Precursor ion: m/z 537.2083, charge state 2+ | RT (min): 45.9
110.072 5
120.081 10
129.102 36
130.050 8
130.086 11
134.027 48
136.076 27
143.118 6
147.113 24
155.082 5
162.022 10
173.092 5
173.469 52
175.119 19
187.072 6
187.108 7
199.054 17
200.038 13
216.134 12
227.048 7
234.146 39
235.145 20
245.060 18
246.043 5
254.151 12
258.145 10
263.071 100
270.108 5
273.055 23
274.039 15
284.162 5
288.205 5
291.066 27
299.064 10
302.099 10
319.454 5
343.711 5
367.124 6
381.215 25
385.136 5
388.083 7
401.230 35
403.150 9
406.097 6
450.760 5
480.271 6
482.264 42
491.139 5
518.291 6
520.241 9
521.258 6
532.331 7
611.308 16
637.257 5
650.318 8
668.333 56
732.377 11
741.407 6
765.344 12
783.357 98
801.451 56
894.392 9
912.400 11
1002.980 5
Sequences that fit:
* C(+58.01)EDGETFSK - confident, 99%
Molecular formula: C43H64N10O20S | Mass error: +0.1 ppm | Explained intensity: 58% | Bond coverage: 8 of 8 | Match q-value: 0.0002 | Species: Homo sapiens
Fragment ions: 120.081: immonium F, 129.102: y_1-H2O, 130.086: y_1-NH3, 134.027: a_1, 147.113: y_1, 187.072: internal GE, 216.134: y_2-H2O, 234.146: y_2, 263.071: a_2, 273.055: b_2-H2O, 291.066: b_2, 302.099: internal EDG, 381.215: y_3, 388.083: b_3-H2O, 403.150: internal DGET, 406.097: b_3, 482.264: y_4, 611.308: y_5, 650.318: y_6-H2O, 668.333: y_6, 765.344: y_7-H2O, 783.357: y_7, 894.392: y_8-H2O, 912.400: y_8

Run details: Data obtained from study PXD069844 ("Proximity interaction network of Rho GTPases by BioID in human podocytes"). The analysed material came from Homo sapiens. Doxycycline-induced BirA-Rho GTPase, 50 uM biotin 16 h, RIPA lysis, streptavidin pulldown, gel stacking band, trypsin digestion, nanoLC 3 h gradient, Orbitrap Fusion HCD, Mascot search. The peptides come from proteins digested with trypsin. Recorded on Orbitrap Fusion.